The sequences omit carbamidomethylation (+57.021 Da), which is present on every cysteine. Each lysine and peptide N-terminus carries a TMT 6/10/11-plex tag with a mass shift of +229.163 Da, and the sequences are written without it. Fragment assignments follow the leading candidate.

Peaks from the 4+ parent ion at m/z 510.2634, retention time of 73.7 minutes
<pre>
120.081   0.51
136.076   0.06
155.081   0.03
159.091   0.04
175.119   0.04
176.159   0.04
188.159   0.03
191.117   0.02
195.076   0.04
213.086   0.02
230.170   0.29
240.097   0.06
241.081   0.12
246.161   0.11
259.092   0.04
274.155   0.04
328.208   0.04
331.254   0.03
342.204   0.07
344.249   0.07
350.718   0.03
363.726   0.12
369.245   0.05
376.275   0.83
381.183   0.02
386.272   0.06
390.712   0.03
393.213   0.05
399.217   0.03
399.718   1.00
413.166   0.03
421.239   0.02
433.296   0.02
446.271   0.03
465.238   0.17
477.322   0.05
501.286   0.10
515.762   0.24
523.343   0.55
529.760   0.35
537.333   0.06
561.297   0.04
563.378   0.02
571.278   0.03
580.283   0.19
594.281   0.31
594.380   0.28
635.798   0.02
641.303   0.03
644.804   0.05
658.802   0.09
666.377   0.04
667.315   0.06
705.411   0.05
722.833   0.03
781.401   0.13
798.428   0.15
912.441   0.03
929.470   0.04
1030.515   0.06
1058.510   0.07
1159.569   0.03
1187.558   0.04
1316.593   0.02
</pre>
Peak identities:
| m/z | ion |
|---|---|
| 376.275 | y1 +K |
| 523.343 | y2 +F |
| 594.380 | y3 +A |
| 386.272 | b1 +R |
| 342.204 | b4 2+ +PAE |
| 798.428 | b5 +D |
| 399.718 | b5 2+ |
| 929.470 | b6 +M |
| 465.238 | b6 2+ |
| 1058.510 | b7 +E |
| 529.760 | b7 2+ |
| 1187.558 | b8 +E |
| 594.281 | b8 2+ |
| 1316.593 | b9 +E |
| 658.802 | b9 2+ |
| 722.833 | b10 2+ +Q |
| 705.411 | y4-NH3 |
| 537.333 | b3-NH3 |
| 666.377 | b4-NH3 |
| 781.401 | b5-NH3 |
| 390.712 | b5-H2O 2+ |
| 912.441 | b6-NH3 |
| 1030.515 | a7 |
| 241.081 | int. EE-H2O |
| 259.092 | int. EE |
| 413.166 | int. PAED |
| 120.081 | Imm-F |
| 230.170 | intact tag |
Possible sequences: {"RPAEDMEEEQAFK": 0.99}
Mods: only the fixed ones; Error: +0.1 ppm; Bond coverage: 10 of 12; Taxon: Homo sapiens; Residues whose order the peaks leave open: P2-E4

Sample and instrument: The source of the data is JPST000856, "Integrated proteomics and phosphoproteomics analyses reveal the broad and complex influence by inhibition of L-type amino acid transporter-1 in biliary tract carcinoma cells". The material is from Homo sapiens. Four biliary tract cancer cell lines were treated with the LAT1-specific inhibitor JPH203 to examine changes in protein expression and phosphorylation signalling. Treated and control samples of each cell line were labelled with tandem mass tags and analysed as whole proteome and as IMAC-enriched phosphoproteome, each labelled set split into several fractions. Experimental condition: strain: KKU-213; material: biliary tract cancer cells; extract: whole proteome. Cleavage enzyme: trypsin. Acquired on Q Exactive.